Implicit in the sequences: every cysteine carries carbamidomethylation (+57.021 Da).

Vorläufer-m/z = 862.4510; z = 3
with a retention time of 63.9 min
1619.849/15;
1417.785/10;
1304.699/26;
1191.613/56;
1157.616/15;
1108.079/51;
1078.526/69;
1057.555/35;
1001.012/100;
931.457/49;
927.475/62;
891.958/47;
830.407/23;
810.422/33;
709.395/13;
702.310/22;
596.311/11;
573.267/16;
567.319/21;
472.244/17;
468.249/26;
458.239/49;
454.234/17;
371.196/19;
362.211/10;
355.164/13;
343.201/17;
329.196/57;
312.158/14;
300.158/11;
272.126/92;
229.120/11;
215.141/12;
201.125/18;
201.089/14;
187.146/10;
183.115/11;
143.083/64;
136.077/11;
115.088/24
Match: AAEVTLFAYSDLLLFTKEDEPGR
How sure: 99%
Modified residues: none; Elemental formula: C118H181N27O38; Calculated mass: 2584.3061 Da; Precursor error: +9.7 ppm; Bonds covered: 18 of 22; Species: Homo sapiens; Precursor neutral mass: 2584.331 Da; Order not shown by the fragments: S10-D11, P21-R23
What each peak is:
1001.012: y17++
272.126: b3
1078.526: y9
143.083: b2
927.475: y16++
329.196: y3
1191.613: y10
1108.079: y19++
931.457: y8
458.239: y4
891.958: y15++
1057.555: y18++
810.422: y14++
1304.699: y11
115.088: a2
830.407: y7
702.310: y6
567.319: b6-H2O
371.196: b4
201.125: internal VT
343.201: a4
472.244: b5
454.234: b5-H2O
573.267: y5
1157.616: y20++
1619.849: y14
201.089: internal AE
709.395: y12++
215.141: internal TL
596.311: y10++
229.120: internal EV
183.115: internal VT-H2O
300.158: internal AEV
136.077: immonium Y
1417.785: y12
362.211: internal TLF
187.146: internal TL-CO

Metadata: The sample is from Homo sapiens. Enzyme: trypsin. MS/MS fragmentation: HCD.